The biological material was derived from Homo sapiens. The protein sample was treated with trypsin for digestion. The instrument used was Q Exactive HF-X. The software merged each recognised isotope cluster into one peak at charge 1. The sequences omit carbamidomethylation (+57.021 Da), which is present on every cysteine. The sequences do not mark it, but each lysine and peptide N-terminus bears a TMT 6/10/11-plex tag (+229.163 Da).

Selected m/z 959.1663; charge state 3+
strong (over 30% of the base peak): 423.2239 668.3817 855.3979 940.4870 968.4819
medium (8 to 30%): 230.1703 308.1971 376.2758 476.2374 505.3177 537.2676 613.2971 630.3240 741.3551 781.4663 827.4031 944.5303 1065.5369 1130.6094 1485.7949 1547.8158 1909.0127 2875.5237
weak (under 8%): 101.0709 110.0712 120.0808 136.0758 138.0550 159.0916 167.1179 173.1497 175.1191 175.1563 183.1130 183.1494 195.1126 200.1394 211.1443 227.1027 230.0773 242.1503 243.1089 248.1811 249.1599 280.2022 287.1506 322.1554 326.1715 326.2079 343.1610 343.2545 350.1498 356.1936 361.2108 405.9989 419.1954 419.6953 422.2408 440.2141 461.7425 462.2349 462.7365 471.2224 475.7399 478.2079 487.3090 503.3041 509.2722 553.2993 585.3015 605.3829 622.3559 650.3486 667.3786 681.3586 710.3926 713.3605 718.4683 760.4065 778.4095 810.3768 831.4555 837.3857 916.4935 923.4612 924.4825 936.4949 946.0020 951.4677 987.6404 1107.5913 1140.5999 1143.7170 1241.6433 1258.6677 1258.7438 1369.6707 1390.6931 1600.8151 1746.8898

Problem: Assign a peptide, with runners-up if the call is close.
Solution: {"MDHQNIPPLN[Deamidated]NLQWYIYEK": "98%"}

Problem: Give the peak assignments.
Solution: 376.2758 is y(1); 505.3177 is y(2); 668.3817 is y(3); 781.4663 is y(4); 944.5303 is y(5); 1130.6094 is y(6); 1258.6677 is y(7); 1485.7949 is y(9); 1600.8151 is y(10); 361.2108 is b(1); 476.2374 is b(2); 613.2971 is b(3); 741.3551 is b(4); 855.3979 is b(5); 968.4819 is b(6); 1065.5369 is b(7); 1390.6931 is b(10); 487.3090 is y(2)-H2O; 1241.6433 is y(7)-NH3; 946.0020 is y(13)-NH3²⁺; 837.3857 is b(5)-H2O; 419.1954 is b(5)-H2O²⁺; 475.7399 is b(6)-H2O²⁺; 585.3015 is a(3); 713.3605 is a(4); 827.4031 is a(5); 940.4870 is a(6); 167.1179 is internal PP-CO; 183.1494 is internal IP-CO; 195.1126 is internal PP; 211.1443 is internal IP; 230.0773 is internal N[Deamidated]N; 242.1503 is internal LQ; 243.1089 is internal QN; 308.1971 is internal IPP; 322.1554 is internal WY-CO; 326.1715 is internal PLN[Deamidated]; 343.1610 is internal LN[Deamidated]N; 350.1498 is internal WY; 356.1936 is internal QNI; 422.2408 is internal NIPP; 423.2239 is internal PPLN[Deamidated]; 440.2141 is internal PLN[Deamidated]N; 471.2224 is internal N[Deamidated]NLQ; 478.2079 is internal QWY; 537.2676 is internal PPLN[Deamidated]N; 553.2993 is internal PLN[Deamidated]NL; 650.3486 is internal PPLN[Deamidated]NL; 681.3586 is internal PLN[Deamidated]NLQ; 101.0709 is imm(Q); 110.0712 is imm(H); 136.0758 is imm(Y); 159.0916 is imm(W); 230.1703 is whole tag; 419.6953 is b(5)-H2O²⁺ isotope

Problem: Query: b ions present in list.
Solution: b1, b2, b3, b4, b5, b6, b7 and b10.

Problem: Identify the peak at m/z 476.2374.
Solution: For m/z 476.2374, the assignment is b(2): the first 2 residues (MD), charge 1+.